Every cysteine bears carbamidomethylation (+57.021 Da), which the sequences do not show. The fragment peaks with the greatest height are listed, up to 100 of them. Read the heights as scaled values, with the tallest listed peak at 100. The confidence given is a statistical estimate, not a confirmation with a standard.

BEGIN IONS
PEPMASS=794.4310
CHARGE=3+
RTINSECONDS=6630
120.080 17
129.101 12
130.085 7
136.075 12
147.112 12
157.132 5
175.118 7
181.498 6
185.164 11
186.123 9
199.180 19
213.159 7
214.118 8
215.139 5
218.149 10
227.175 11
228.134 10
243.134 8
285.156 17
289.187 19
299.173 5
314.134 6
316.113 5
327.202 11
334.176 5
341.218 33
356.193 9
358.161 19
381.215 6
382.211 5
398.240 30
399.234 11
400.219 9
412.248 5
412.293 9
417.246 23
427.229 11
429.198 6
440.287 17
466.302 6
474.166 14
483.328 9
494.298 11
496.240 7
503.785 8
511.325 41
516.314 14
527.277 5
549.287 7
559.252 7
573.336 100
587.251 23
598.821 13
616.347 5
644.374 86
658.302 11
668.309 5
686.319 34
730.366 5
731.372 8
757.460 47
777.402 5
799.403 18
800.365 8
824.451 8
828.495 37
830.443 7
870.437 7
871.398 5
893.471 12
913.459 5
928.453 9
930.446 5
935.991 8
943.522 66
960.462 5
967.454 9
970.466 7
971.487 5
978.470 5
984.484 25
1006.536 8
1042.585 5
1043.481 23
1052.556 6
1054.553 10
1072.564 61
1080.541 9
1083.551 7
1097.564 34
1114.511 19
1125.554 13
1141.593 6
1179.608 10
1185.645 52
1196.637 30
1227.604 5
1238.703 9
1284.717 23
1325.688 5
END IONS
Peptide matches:
- ILNVAPSECIVIEDALAGVQAAK (99%)
Modified residues: only the fixed ones | Formula: C104H177N27O34S | Mass error: +1.7 ppm | Cleavages seen: 19 of 22 | Source protein: Protein SUPPRESSOR OF QUENCHING 1 (KIW84_030628, A0A9D4XT53) | Residues: 228-250 | Organism: Pisum sativum | Precursor neutral mass: 2380.271 Da | Residues the ladder does not order: P6-E8
Ions assigned:
mz,ion
573.336,y6
644.374,y7
943.522,y10
1072.564,y11
1185.645,y12
757.460,y8
511.325,b5
828.495,y9
1097.564,b10
686.319,int. PSECIV
341.218,b3
398.240,int. LNVA
1196.637,b11
984.484,b9
587.251,int. PSECI
417.246,y4
1284.717,y13
199.180,a2
358.161,int. IED
289.187,y3
440.287,b4
285.156,int. NVA
474.166,int. PSEC
516.314,y5
129.101,y1-H2O
147.112,y1
227.175,b2
327.202,int. LNV
185.164,int. IV-CO
494.298,b5-NH3
399.234,y4-H2O
218.149,y2
1054.553,y11-H2O
1179.608,b11-NH3
228.134,int. LN
186.123,int. NV-CO
967.454,b9-NH3
1080.541,b10-NH3
412.293,a4
356.193,int. AGVQ
483.328,a5
400.219,y4-NH3
824.451,b8
935.991,y18++
243.134,int. IE
214.118,int. NV
130.085,y1-NH3
213.159,int. IV
314.134,int. PSE
429.198,int. IEDA
316.113,int. EDA
215.139,int. IE-CO
382.211,int. NVAP
299.173,int. VQA

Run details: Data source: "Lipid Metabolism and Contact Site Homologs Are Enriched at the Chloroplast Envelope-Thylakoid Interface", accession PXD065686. The sample derives from Lathyrus oleraceus. The sample: material: chloroplast membrane fraction; extract: sucrose gradient membrane fraction, in-gel tryptic digest. Digestion was done with trypsin. Acquisition was done on Orbitrap Eclipse.